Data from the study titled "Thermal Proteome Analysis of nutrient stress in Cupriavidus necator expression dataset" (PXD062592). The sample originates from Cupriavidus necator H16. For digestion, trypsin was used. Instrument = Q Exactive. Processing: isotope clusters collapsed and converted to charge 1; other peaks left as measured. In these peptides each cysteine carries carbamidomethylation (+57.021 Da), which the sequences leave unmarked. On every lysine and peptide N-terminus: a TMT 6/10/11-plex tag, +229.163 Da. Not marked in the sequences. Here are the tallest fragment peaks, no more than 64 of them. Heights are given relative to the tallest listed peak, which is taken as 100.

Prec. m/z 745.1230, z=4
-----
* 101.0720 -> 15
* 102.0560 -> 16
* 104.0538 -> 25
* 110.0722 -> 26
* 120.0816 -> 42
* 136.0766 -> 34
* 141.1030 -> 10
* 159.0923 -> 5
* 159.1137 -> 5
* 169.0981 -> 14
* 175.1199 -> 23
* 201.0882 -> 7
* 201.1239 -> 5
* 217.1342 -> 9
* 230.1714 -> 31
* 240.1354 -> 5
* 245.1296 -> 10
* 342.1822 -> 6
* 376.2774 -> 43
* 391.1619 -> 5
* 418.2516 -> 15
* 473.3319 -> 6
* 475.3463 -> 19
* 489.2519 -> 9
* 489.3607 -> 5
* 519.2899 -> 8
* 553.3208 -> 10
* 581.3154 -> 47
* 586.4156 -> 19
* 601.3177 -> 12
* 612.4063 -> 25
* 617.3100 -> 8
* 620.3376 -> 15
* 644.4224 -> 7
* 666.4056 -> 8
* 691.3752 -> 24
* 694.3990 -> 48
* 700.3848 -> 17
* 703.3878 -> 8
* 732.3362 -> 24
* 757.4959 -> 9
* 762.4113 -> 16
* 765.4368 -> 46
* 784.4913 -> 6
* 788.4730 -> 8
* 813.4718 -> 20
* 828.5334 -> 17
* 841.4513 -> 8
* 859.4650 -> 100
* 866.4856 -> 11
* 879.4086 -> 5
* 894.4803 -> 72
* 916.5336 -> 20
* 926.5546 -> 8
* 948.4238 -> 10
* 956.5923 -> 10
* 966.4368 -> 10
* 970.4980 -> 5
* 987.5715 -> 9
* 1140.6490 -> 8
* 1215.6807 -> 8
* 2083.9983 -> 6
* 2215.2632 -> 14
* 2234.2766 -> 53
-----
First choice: STYIAEPPFFQDFSMQPAATSASVR
Estimated confidence: 0.90
Competing matches: none in contention
Modified residues: only the fixed ones
Chemical formula: C132[13C]4H202N31[15N]O41S
Precursor mass error: +3.3 ppm
Matched intensity: 64%
Backbone bonds with an ion: 11 of 24
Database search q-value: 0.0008
Precursor neutral mass: 2976.463 Da
Marked peaks:
- 101.0720: imm Q
- 102.0560: imm E
- 104.0538: imm M
- 120.0816: imm F
- 136.0766: imm Y
- 141.1030: internal PA-CO
- 169.0981: internal PA
- 175.1199: y1
- 201.0882: internal AE
- 217.1342: internal PF-CO
- 230.1714: cleaved tag
- 240.1354: internal PAA
- 245.1296: internal PF
- 342.1822: internal PPF
- 391.1619: internal FQD
- 418.2516: b2
- 489.2519: internal PPFF
- 519.2899: y5
- 553.3208: a3
- 581.3154: b3
- 617.3100: internal PPFFQ
- 620.3376: y6
- 666.4056: a4
- 691.3752: y7
- 694.3990: b4
- 732.3362: internal PPFFQD
- 762.4113: y8
- 765.4368: b5
- 841.4513: y9-H2O
- 859.4650: y9
- 866.4856: a6
- 894.4803: b6
- 970.4980: y10-NH3
- 2083.9983: y19